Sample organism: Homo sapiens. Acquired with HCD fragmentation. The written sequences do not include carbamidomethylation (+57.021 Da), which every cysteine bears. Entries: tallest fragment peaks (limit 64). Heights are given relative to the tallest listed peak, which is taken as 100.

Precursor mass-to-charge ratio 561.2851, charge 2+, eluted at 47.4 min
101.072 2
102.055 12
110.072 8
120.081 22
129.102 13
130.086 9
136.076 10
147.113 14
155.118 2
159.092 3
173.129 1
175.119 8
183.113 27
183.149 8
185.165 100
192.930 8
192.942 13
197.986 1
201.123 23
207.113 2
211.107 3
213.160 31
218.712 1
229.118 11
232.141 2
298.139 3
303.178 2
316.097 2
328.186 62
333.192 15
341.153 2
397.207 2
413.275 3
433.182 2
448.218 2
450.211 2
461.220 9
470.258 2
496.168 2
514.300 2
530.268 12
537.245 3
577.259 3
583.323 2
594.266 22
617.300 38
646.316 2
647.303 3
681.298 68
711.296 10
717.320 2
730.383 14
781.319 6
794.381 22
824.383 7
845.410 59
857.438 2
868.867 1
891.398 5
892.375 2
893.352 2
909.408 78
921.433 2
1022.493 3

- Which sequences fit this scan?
  VIDISGSM[Oxidation]AGR
Est. probability: 99%

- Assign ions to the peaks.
  173.129,internal-IS-CO
175.119,y1
183.113,internal-IS-H2O
185.165,a2
201.123,internal-IS
213.160,b2
229.118,internal-ID
232.141,y2
303.178,y3
328.186,b3
341.153,y7 2+
433.182,y4-NH3
450.211,y4
530.268,y6-CH4SO
537.245,y5
594.266,y6
617.300,y7-CH4SO
681.298,y7
730.383,y8-CH4SO
794.381,y8
845.410,y9-CH4SO
891.398,y9-H2O
892.375,y9-NH3
909.408,y9
1022.493,y10

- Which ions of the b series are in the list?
  b2 and b3.